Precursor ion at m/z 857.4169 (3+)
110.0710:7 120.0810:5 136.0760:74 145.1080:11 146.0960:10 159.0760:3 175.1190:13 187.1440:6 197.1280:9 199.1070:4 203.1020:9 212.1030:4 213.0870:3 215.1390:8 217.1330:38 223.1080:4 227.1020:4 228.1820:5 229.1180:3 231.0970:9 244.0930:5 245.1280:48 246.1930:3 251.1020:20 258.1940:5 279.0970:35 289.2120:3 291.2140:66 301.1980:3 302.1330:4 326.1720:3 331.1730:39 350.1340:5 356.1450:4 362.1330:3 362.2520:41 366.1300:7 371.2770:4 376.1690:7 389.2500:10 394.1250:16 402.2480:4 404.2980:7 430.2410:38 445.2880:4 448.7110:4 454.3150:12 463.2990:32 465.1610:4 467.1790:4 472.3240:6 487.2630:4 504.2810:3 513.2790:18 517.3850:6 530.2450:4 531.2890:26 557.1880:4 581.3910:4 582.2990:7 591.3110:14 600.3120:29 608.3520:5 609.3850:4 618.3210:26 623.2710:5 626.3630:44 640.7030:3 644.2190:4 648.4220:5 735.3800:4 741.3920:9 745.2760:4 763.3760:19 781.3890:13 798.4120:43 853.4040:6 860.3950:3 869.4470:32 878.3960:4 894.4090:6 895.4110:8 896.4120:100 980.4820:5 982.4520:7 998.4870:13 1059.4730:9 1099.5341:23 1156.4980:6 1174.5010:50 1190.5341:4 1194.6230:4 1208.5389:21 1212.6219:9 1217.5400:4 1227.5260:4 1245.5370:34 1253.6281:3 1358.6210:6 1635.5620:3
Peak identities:
mz,ion
291.2140,y1 +K[iTRAQ4plex]
362.2520,y2 +A
463.2990,y3 +T
626.3630,y4 +Y
741.3920,y5 +D
798.4120,y6 +G
869.4470,y7 +A
998.4870,y8 +E
1099.5341,y9 +T
1212.6219,y10 +L
331.1730,b2 +[iTRAQ4plex]-AD
430.2410,b3 +V
531.2890,b4 +T
618.3210,b5 +S
781.3890,b6 +Y
896.4120,b7 +D
1059.4730,b8 +Y
1174.5010,b9 +D
1245.5370,b10 +A
1358.6210,b11 +I
445.2880,y3-H2O
608.3520,y4-H2O
980.4820,y8-H2O
513.2790,b4-H2O
600.3120,b5-H2O
763.3760,b6-H2O
878.3960,b7-H2O
1156.4980,b9-H2O
1227.5260,b10-H2O
402.2480,a3
1217.5400,a10
187.1440,int LT-CO
197.1280,int LT-H2O
203.1020,int TE-CO
213.0870,int TE-H2O
215.1390,int LT
223.1080,int SY-CO
231.0970,int TE
244.0930,int AGD
251.1020,int SY
279.0970,int YD
302.1330,int TEA
350.1340,int YDA
366.1300,int SYD
394.1250,int DYD
465.1610,int DYDA
467.1790,int TSYD
557.1880,int YDYD
136.0760,Imm-Y
145.1080,cleaved tag
Rank 1: [iTRAQ4plex]-ADVTSYDYDAILTEAGDYTAK[iTRAQ4plex], 0.99
Precursor mass error: -1.0 ppm; Matched intensity: 74%; Organism: Mus musculus; Measured neutral mass: 2569.229 Da

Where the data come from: Organism of origin: Mus musculus. Sample conditions: material: sperm; itraq mix: Cmtm4 knockout and wild type. Proteolytic enzyme: trypsin. Analysis was carried out on Q Exactive.